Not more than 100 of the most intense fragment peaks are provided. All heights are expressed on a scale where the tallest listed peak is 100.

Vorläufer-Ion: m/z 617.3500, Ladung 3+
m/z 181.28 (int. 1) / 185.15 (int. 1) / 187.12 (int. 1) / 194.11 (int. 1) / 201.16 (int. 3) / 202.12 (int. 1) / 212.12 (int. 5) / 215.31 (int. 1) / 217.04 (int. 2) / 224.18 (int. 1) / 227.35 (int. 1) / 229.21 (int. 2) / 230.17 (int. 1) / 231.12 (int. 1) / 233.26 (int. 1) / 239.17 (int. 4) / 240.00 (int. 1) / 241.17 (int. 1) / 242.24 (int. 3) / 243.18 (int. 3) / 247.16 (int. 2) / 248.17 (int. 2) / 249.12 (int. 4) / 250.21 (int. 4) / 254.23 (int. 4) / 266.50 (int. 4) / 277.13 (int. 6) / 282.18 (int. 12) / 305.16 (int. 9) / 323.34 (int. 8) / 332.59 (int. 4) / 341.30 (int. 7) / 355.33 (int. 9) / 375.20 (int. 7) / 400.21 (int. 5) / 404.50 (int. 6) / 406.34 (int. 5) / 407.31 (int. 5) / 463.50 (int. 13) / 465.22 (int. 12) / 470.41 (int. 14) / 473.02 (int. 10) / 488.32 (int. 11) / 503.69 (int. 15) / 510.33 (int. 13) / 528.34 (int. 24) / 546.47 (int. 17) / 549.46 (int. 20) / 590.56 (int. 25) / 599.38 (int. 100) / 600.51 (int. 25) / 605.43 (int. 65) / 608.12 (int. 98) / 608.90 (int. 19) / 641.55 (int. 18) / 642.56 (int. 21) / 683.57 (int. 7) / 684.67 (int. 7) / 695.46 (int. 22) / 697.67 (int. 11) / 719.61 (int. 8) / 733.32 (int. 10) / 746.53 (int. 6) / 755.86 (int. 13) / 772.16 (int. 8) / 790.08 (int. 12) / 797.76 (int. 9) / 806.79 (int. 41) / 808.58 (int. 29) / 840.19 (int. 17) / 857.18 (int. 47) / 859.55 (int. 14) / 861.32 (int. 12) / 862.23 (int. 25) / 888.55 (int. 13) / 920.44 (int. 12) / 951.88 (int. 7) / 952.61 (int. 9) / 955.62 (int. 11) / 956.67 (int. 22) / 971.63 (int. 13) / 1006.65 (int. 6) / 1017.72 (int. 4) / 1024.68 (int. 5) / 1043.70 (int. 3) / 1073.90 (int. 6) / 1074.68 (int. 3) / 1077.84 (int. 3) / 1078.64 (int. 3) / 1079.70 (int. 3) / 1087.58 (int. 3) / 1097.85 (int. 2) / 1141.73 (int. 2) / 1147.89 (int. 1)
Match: HTTVQPLEK[+8.0142]IETPNVK[+8.0142] (tentative, 50%); alternatively HTTVQPIEK[+8.0142]IETPNVK[+8.0142] (tentative, 50%)
Leucine and isoleucine cannot be told apart here.
Observed mass: 1849.028 Da
Peaks accounted for (first sequence):
- 254.23: y2
- 465.22: y4
- 695.46: y6
- 808.58: y7
- 473.02: y8 2+
- 642.56: y11 2+
- 755.86: y13 2+
- 806.79: y14 2+
- 857.18: y15 2+
- 239.17: b2
- 528.34: y9-H2O 2+
- 888.55: b8-H2O
- 790.08: b14-H2O 2+

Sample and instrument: Species: Staphylococcus aureus subsp. aureus str. Newman. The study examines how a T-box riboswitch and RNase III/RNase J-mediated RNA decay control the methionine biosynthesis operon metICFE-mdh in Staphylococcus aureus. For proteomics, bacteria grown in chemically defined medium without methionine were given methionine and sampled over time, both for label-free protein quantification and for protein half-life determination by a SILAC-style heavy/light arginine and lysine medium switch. Experimental condition: strain: Newman; material: cells; medium: chemically defined medium without methionine; treatment: methionine addition after methionine deprivation; dose: 10 mM methionine. Peptides were produced with trypsin as the protease. Fragments were measured at unit resolution, so match them within 0.5 m/z.